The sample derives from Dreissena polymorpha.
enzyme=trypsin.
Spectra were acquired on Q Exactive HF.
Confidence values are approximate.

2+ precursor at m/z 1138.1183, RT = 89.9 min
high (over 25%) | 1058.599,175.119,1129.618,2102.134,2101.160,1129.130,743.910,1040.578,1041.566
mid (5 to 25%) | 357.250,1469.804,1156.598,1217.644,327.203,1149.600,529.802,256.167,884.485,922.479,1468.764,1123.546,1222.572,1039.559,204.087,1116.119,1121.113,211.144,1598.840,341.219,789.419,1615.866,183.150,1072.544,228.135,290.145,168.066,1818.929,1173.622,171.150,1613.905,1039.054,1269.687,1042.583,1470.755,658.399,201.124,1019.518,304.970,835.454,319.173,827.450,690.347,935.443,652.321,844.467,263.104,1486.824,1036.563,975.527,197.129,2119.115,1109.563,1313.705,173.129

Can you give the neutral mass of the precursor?
Neutral mass = 2 × (m/z − 1.00728) = 2274.222 Da.

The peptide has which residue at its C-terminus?
Arginine, i.e. R.

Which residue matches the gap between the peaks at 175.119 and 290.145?
They sit 115.026 apart, and that matches aspartate (D) (residue mass 115.027).

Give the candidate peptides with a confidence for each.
{"VVGALGYESLLDTLGEVIRDR": "almost certain"}

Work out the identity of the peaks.
171.150 → a2
173.129 → int(SL-28)
175.119 → y1
201.124 → int(SL)
228.135 → int(VGA)
256.167 → b3
290.145 → y2
327.203 → b4
341.219 → int(VGAL)
658.399 → y5
743.910 → y13^2
789.419 → b8
844.467 → y7
1039.054 → y19^2
1039.559 → y19^2 13C
1040.578 → y9-18
1041.566 → y9-17
1058.599 → y9
1129.618 → prec-17^2
1156.598 → y10-17
1173.622 → y10
1217.644 → b12
1269.687 → y11-17
1469.804 → y13-17
1486.824 → y13
1598.840 → y14-17
1615.866 → y14
1818.929 → y16-17

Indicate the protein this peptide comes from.
Uncharacterized protein (DPMN_083588, A0A9D3Y9L5), residues 20 to 40.

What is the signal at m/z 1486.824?
The identity of the m/z 1486.824 peak is y13: the last 13 residues (SLLDTLGEVIRDR), charge 1+.